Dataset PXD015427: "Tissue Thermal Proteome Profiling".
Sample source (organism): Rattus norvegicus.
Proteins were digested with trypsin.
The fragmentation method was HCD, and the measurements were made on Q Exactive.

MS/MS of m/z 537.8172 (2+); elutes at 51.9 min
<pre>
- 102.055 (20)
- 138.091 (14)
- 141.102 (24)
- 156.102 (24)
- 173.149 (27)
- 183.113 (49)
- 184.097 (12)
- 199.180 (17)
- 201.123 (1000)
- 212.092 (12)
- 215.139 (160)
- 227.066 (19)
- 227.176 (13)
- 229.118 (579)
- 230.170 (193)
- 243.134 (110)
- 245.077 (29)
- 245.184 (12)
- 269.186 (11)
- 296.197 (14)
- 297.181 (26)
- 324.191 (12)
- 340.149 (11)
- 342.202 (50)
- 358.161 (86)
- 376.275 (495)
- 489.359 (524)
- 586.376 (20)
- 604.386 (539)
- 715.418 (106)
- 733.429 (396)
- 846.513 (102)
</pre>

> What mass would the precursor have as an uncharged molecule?
Computed: 1073.620 Da. Method: (m/z − 1.00728) × 2.

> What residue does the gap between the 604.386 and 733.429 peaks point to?
The interval measures 129.043 and matches glutamate (E), residue mass 129.043.

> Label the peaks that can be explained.
mz,ion
376.275,y1 +K(tmt)
489.359,y2 +L
604.386,y3 +D
733.429,y4 +E
846.513,y5 +L
229.118,b2 +DL
342.202,b3 +L
586.376,y3-H2O
715.418,y4-H2O
324.191,b3-H2O
201.123,a2
199.180,int. LL-CO
215.139,int. LE-CO
227.066,int. ED-H2O
227.176,int. LL
243.134,int. LE
245.077,int. ED
340.149,int. LED-H2O
358.161,int. LED
102.055,imm(E)
230.170,intact tag

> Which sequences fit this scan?
1. DLLEDLK(tmt) (strong)
2. DLIEDLK(tmt) (very weak)
Mass alone cannot separate the I and L versions.

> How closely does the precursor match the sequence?
theoretical_mz=537.8158; error=+2.5 ppm.